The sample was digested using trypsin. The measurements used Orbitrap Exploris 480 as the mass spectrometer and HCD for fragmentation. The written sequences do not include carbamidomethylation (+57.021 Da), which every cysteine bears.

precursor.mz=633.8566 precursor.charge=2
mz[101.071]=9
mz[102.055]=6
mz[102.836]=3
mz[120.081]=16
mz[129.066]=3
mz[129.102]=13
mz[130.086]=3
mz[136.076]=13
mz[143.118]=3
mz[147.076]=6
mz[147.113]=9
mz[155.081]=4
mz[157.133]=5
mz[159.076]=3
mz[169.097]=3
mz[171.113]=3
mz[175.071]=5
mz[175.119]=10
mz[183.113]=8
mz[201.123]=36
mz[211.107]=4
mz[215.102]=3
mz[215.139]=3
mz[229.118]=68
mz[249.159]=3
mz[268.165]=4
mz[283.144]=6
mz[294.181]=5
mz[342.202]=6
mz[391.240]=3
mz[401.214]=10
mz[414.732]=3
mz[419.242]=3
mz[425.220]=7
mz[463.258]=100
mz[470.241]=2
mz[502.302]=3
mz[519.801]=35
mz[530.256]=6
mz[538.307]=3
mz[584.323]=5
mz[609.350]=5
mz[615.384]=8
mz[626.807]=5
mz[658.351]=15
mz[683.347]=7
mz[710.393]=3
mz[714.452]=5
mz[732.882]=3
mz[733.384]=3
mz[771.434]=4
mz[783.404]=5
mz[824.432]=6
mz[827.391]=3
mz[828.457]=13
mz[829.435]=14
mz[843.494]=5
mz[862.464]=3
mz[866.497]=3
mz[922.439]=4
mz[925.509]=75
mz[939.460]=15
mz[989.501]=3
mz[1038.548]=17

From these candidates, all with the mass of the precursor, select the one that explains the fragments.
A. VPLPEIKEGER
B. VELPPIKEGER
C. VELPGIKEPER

Option C. Matches (b and y ions) = 2 for A, 9 for B and 14 for C.

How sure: confident
Assigned peaks: 463.258 -> y8²⁺; 925.509 -> y8; 229.118 -> b2; 201.123 -> a2; 519.801 -> y9²⁺; 658.351 -> y5; 828.457 -> y7; 175.119 -> y1; 401.214 -> y3; 102.055 -> E immonium; 530.256 -> y4; 342.202 -> b3; 584.323 -> y10²⁺; 155.081 -> int(PG); 268.165 -> int(LPG); 771.434 -> y6; 211.107 -> b2-H2O; 414.732 -> y7²⁺; 143.118 -> int(GI-CO); 866.497 -> b8; 171.113 -> int(GI)